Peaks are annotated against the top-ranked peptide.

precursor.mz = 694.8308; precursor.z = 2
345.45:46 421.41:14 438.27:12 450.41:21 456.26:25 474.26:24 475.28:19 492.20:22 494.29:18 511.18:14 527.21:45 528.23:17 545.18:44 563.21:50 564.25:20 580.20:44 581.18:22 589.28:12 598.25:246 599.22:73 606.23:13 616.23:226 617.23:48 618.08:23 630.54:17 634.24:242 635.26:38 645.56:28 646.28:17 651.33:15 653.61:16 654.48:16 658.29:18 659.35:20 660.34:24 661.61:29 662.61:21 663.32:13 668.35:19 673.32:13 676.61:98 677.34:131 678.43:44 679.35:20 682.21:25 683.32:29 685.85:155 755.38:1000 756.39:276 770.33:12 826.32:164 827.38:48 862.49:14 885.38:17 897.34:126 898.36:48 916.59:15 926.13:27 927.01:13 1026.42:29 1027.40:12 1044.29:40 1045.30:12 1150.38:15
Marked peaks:
y6: 658.29
y7 +P: 755.38
y8 +A: 826.32
b5: 492.20
b6 +A: 563.21
b7 +A: 634.24
b11: 1044.29
y4-H2O: 456.26
b6-H2O: 545.18
b7-H2O: 616.23
y9 or b10-H2O: 897.34
precursor-H2O++: 685.85
b7 isotope: 635.26
y7 isotope: 756.39
y8 isotope: 827.38
b11 isotope: 1045.30
Sequence: SSSTEAAPPSEPTK
How sure: high
Mods: none | Formula: C57H93N15O25 | Calculated mass: 1387.6467 Da | Bonds covered: 5 of 13 | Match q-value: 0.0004 | Protein's organism: Bemisia tabaci | Observed mass: 1387.647 Da

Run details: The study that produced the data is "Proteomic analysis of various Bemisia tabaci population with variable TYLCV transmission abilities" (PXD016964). Sample from Bemisia tabaci. Experimental condition: material: whole adult insects; medium: cotton seedlings. The protein sample was treated with trypsin for digestion. Instrument used: LTQ Orbitrap Velos. Low-resolution MS/MS; allow 0.5 m/z on fragment masses.